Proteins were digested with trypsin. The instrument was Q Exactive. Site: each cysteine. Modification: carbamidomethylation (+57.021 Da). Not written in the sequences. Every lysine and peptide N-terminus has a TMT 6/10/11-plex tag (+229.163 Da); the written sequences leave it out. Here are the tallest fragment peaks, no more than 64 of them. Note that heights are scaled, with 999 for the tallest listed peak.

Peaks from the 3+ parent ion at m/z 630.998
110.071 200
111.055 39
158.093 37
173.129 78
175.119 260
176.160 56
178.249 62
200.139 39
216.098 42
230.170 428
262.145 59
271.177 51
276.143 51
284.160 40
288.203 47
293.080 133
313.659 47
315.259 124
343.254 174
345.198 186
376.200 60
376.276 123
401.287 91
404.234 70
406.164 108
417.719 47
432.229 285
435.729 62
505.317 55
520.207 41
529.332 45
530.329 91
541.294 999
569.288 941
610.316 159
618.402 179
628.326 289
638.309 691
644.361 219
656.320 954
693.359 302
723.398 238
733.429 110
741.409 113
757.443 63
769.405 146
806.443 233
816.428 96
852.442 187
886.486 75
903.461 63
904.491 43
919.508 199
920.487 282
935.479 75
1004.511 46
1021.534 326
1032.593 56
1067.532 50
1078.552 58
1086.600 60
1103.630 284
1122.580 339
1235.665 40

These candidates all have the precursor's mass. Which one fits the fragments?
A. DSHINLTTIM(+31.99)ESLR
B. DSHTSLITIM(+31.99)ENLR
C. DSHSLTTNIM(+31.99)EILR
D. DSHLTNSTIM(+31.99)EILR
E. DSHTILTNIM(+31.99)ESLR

Pick C, DSHSLTTNIM(+31.99)EILR.

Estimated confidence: fairly high
Matched peaks:
541.29	a3
656.32	b4
569.29	b3
638.31	b4-18
230.17	tag ion
1122.58	y9
1021.53	y8
693.36	y5
628.33	a4
432.23	b2
920.49	y7
175.12	y1
806.44	y6
110.07	imm H
852.44	b6-18
345.20	b1
769.41	b5
293.08	int M(+31.99)E
741.41	a5
406.16	int IM(+31.99)E
401.29	y3
530.33	y4
404.23	a2
903.46	y7-17
435.73	b6^2+
376.20	b5-18^2+
271.18	y2-17
276.14	b3-18^2+
1067.53	b8-18
288.20	y2
1004.51	y8-17
216.10	int TN
520.21	int NIM(+31.99)E
1235.67	y10
158.09	y1-17